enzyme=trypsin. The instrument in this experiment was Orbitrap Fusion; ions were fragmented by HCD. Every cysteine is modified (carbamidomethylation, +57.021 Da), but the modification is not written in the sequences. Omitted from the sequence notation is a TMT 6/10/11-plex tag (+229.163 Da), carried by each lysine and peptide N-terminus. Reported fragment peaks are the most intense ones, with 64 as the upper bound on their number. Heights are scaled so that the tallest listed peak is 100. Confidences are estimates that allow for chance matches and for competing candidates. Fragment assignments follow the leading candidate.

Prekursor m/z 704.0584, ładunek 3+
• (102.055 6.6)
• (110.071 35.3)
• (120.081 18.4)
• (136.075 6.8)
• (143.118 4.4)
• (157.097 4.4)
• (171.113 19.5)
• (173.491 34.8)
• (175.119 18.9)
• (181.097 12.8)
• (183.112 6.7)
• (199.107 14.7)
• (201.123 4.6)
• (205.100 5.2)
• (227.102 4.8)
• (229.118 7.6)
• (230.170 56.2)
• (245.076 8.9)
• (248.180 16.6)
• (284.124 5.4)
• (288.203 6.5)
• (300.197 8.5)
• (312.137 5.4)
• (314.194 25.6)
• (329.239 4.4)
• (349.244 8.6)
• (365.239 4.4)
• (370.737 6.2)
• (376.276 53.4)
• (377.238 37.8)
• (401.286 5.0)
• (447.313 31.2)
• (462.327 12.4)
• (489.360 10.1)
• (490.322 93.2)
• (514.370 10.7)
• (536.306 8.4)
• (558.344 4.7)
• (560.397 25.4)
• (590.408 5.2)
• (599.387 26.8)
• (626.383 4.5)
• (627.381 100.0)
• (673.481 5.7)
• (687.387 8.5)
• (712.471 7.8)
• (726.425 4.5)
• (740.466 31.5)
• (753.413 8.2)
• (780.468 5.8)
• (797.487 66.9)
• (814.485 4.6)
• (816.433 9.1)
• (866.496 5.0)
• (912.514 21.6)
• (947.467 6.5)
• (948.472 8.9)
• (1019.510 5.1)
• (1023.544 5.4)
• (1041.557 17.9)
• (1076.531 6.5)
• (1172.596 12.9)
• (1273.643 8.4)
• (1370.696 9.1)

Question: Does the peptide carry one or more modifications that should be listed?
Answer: Yes, it bears deamidation on N9.

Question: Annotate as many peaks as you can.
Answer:
ion	m/z
y1+	175.119
y2+	288.203
y3+	401.286
y4+	514.370
y7+	797.487
y8+	912.514
y9+	1041.557
y10+	1172.596
y11+	1273.643
b1+	377.238
b2+	490.322
b3+	627.381
b3++	314.194
b4+	740.466
b4++	370.737
b10+	1370.696
y5-NH3+	626.383
y7-NH3+	780.468
y9-H2O+	1023.544
a1+	349.244
a2+	462.327
a3+	599.387
a4+	712.471
internal-PT-CO	171.113
internal-PT-H2O	181.097
internal-PT	199.107
internal-PE	227.102
internal-EN(+0.98)	245.076
internal-GPE	284.124
E immonium	102.055
H immonium	110.071
F immonium	120.081
tag ion	230.170

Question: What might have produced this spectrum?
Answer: FLHIPTMEN(+0.98)GPELILR
Match confidence: confident

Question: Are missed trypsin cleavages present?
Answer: None present.